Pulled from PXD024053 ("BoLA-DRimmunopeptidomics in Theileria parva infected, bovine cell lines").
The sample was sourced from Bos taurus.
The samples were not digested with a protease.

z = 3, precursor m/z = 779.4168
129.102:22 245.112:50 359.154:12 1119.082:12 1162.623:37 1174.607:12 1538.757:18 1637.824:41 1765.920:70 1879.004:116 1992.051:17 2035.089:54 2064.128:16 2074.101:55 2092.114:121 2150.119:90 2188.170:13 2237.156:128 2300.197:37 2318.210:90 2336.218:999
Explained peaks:
- 245.112: y2+
- 359.154: b4+
- 1119.082: y20++
- 1162.623: y10+
- 1174.607: b11+
- 1538.757: y13+
- 1637.824: y14+
- 1765.920: y15+
- 1879.004: y16+
- 2035.089: y18+
- 2064.128: a19+
- 2074.101: b19-H2O+
- 2092.114: b19+
- 2150.119: y19+
- 2237.156: y20+
- 2336.218: p+
Ranked matches:
  VSDGVIKVFNDMKVRKSSTPE: 99%
Share of listed intensity explained: 91%; Bond coverage: 10 of 20; Source protein: Cofilin-1 (CFL1, Q5E9F7); Location: 7-27; Species: Bos taurus; Residues the ladder does not order: F9-D11, M12-T19, P20-E21